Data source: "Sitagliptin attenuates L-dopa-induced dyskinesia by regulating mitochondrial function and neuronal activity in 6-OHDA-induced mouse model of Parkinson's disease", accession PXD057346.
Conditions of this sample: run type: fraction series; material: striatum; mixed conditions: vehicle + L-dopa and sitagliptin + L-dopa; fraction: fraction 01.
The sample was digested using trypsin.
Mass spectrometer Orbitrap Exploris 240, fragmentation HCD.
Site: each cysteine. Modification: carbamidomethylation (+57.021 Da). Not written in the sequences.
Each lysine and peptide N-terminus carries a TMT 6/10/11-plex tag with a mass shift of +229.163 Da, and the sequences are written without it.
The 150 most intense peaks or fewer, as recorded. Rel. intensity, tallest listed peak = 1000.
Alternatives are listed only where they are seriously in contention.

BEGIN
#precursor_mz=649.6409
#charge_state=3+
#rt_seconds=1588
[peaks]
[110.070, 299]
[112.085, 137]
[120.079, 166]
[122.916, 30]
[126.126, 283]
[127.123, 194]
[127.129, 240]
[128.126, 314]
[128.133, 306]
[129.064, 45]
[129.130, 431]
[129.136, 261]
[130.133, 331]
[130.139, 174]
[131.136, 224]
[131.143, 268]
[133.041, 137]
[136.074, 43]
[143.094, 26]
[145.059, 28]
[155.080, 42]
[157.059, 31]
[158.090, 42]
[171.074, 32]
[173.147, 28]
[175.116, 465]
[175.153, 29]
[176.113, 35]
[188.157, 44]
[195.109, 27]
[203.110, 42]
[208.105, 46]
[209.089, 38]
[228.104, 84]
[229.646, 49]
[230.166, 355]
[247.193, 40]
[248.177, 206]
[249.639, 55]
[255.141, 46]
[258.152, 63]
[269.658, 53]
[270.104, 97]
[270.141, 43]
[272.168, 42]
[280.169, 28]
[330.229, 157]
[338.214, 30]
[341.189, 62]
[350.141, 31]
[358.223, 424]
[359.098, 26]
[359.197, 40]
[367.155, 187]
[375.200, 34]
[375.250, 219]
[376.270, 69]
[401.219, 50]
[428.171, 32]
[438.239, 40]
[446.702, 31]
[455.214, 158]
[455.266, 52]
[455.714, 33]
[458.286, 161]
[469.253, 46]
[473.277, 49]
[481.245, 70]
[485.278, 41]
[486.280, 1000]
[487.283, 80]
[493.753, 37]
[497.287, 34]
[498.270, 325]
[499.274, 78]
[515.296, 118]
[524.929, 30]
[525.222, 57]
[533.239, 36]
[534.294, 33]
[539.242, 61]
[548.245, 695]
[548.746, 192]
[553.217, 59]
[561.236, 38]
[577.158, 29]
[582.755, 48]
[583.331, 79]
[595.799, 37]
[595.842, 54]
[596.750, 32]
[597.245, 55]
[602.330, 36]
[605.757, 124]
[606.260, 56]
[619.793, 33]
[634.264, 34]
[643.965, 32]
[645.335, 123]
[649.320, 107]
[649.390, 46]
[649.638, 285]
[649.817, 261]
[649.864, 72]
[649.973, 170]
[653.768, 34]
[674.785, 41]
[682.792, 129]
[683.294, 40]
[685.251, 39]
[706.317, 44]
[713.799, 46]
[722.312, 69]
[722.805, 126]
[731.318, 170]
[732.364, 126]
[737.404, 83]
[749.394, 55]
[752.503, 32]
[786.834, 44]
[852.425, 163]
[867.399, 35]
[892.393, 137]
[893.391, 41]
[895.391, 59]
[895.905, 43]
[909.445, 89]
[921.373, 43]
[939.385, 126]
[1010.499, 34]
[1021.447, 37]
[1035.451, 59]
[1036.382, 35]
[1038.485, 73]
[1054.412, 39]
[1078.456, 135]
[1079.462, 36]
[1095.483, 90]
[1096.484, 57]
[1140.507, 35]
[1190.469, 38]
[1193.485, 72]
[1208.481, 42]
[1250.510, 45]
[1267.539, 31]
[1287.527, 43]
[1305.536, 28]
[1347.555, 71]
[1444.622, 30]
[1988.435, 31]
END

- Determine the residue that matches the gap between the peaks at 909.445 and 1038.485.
  For a gap of 129.040, the match is glutamate (E), with residue mass 129.043.

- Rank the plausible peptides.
  QQPPGN[Deamidated]GECSFPSRR
Reliability: high, 99%

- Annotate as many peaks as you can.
  175.116: y(1), 515.296: y(4), 258.152: y(4)^2, 749.394: y(6), 375.200: y(6)^2, 455.214: y(7)^2, 1095.483: y(9), 548.245: y(9)^2, 605.757: y(10)^2, 1267.539: y(11), 634.264: y(11)^2, 682.792: y(12)^2, 731.318: y(13)^2, 358.223: b(1), 486.280: b(2), 583.331: b(3), 737.404: b(5), 852.425: b(6), 909.445: b(7), 1038.485: b(8), 158.090: y(1)-NH3, 401.219: y(3)-NH3, 497.287: y(4)-H2O, 498.270: y(4)-NH3, 249.639: y(4)-NH3^2, 645.335: y(5)-NH3, 732.364: y(6)-NH3, 892.393: y(7)-NH3, 446.702: y(7)-NH3^2, 1078.456: y(9)-NH3, 539.242: y(9)-H2O^2, 1193.485: y(10)-NH3, 596.750: y(10)-H2O^2, 597.245: y(10)-NH3^2, 1250.510: y(11)-NH3, 1347.555: y(12)-NH3, 722.312: y(13)-H2O^2, 722.805: y(13)-NH3^2, 786.834: y(14)-NH3^2, 469.253: b(2)-NH3, 330.229: a(1), 458.286: a(2), 1010.499: a(8), 643.965: precursor-NH3^3, 649.638: precursor^3, 155.080: int. PG, 195.109: int. PP, 270.104: int. PGN[Deamidated], 341.189: int. PSR, 367.155: int. PPGN[Deamidated], 553.217: int. PPGN[Deamidated]GE, 112.085: imm(R-NH3), 120.079: imm(F), 133.041: imm(C(cam)), 230.166: cleaved tag, 126.126: tag reporter, 127.123: tag reporter, 127.129: tag reporter, 128.126: tag reporter, 128.133: tag reporter, 129.130: tag reporter, 129.136: tag reporter, 130.133: tag reporter, 130.139: tag reporter, 131.136: tag reporter, 131.143: tag reporter, 455.714: y(7)^2+i, 487.283: b(2)+i, 499.274: y(4)-NH3+i, 548.746: y(9)^2+i, 606.260: y(10)^2+i, 649.973: precursor^3+i, 683.294: y(12)^2+i, 893.391: y(7)-NH3+i, 1079.462: y(9)-NH3+i, 1096.484: y(9)+i

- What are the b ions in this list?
  b1, b2, b3, b5, b6, b7 and b8.